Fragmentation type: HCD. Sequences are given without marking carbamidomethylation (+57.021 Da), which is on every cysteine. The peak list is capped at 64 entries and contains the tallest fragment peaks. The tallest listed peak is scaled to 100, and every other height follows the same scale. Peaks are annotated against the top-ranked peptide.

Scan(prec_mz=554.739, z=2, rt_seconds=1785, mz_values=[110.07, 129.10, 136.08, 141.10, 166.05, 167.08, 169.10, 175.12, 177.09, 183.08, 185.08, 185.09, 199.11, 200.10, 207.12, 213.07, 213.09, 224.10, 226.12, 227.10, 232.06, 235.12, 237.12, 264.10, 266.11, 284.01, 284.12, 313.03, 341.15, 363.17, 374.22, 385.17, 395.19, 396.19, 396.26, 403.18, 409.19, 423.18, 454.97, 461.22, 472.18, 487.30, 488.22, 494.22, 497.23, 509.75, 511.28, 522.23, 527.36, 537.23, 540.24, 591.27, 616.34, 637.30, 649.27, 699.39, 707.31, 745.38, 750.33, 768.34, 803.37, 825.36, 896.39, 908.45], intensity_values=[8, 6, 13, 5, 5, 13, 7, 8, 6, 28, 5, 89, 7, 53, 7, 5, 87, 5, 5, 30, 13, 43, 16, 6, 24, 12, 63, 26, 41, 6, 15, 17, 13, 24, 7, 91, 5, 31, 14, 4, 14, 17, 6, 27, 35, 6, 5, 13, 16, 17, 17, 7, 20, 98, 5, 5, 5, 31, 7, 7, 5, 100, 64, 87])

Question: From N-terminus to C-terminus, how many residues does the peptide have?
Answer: It has 11 residues.

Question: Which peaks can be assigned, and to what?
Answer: 177.09 (y2) | 403.18 (y4) | 540.24 (y5) | 637.30 (y6) | 768.34 (y7) | 825.36 (y8) | 896.39 (y9) | 497.23 (y10^2) | 213.09 (b2) | 284.12 (b3) | 341.15 (b4) | 472.18 (b5) | 385.17 (y4-H2O) | 522.23 (y5-H2O) | 750.33 (y7-H2O) | 488.22 (y10-H2O^2) | 266.11 (b3-H2O) | 185.09 (a2) | 141.10 (int(PA-CO)) | 169.10 (int(PA)) | 199.11 (int(PE-CO)) | 207.12 (int(PH-CO)) | 226.12 (int(PAG)) | 227.10 (int(PE)) | 235.12 (int(PH)) | 423.18 (int(GMPH)) | 461.22 (int(PHPE)) | 591.27 (int(PAGMPH)) | 110.07 (Imm-H)

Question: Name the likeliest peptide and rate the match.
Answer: DPAGMPHPETG - high, 99%

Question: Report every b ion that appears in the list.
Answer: b2, b3, b4 and b5.

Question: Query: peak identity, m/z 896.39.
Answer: That's y9 at m/z 896.39, in other words the last 9 residues (AGMPHPETG), charge 1+.